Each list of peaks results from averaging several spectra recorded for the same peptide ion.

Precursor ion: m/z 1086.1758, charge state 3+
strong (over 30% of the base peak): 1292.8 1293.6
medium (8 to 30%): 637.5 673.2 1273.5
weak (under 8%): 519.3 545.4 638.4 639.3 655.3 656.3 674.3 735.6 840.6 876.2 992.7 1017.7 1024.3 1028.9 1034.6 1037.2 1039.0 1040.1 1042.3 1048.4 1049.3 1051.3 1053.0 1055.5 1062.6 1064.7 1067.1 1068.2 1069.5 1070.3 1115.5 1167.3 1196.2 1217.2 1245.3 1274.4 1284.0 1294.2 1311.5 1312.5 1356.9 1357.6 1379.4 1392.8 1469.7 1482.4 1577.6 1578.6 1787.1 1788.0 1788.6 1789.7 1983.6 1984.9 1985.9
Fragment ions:
637.5,y13++
655.3,b6-H2O+
656.3,b6-NH3+
673.2,b6+
674.3,b6+ M+1
735.6,y15++
840.6,y17++
1167.3,y24++
1273.5,y13+
1274.4,y13+ M+1
1292.8,y27++
1356.9,y28++
1469.7,y15+
Shortlist: {"ETNEAQPPGPAPSDDAPLPVPGPSDVSDGSVEK": "90%"}
Modified residues: none
Calculated mass: 3255.5055 Da
Matched intensity: 60%
Protein: Monocarboxylate transporter 10 (Slc16a10, Q91Y77)
Protein positions: 14-46
Species: Rattus norvegicus

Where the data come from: The sample material stems from Rattus norvegicus. Frag. method: CID. Fragments were measured at unit resolution, so match them within 0.5 m/z.